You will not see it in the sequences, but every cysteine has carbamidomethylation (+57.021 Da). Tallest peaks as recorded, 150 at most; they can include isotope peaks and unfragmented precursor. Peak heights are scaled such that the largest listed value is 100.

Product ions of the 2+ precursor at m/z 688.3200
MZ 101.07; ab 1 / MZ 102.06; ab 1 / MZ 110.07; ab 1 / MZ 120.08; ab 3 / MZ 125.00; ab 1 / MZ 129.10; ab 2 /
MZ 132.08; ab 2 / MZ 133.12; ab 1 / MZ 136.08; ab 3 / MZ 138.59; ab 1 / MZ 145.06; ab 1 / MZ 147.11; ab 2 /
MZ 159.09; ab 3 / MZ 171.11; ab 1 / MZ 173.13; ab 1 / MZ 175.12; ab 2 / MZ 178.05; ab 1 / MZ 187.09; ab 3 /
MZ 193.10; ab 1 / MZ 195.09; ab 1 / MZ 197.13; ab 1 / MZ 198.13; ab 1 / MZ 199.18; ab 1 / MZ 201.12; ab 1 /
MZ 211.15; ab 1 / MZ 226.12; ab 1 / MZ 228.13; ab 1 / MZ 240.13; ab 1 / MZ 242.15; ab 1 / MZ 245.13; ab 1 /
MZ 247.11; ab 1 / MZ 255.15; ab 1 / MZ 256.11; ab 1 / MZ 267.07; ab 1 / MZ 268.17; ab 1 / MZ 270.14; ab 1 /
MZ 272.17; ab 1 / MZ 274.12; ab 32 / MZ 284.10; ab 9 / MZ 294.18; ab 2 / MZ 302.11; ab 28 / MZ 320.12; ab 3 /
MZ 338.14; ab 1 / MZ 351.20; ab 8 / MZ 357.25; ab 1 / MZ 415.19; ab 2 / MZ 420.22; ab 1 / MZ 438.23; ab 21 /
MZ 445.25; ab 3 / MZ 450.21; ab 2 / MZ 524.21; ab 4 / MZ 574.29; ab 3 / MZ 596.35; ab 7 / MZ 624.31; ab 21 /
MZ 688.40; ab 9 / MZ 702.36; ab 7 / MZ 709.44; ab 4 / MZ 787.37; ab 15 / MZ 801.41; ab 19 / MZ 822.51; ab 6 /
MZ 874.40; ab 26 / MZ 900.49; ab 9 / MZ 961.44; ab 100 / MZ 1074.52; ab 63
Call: DWLSSYWSGFK
Match probability: 99%
Mods: none
Theoretical neutral mass: 1374.6245 Da
Explained intensity: 78%
Protein: 2-oxoglutarate dehydrogenase, mitochondrial (PPAR00522_LOCUS21743, A0A7S0YTI5)
Precursor neutral mass: 1374.625 Da
Residues whose order the peaks leave open: D1-W2
Fragment annotation:
147.11  y1
294.18  y2
351.20  y3
438.23  y4
624.31  y5
787.37  y6
874.40  y7
961.44  y8
1074.52  y9
302.11  b2
415.19  b3
129.10  y1-H2O
420.22  y4-H2O
284.10  b2-H2O
274.12  a2
145.06  internal SG
173.13  internal LS-CO
201.12  internal LS
320.12  internal SSY-H2O
338.14  internal SSY
524.21  internal SSYW
120.08  Imm-F
136.08  Imm-Y
159.09  Imm-W

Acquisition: The sample material stems from Polytomella sp. SAG 198.80. Experimental condition: strain: SAG 198.80; material: cells; medium: HAP medium with acetate (1 gC/L); time: exponential growth phase. The sample was digested using trypsin. The mass spectrometer was Q Exactive HF.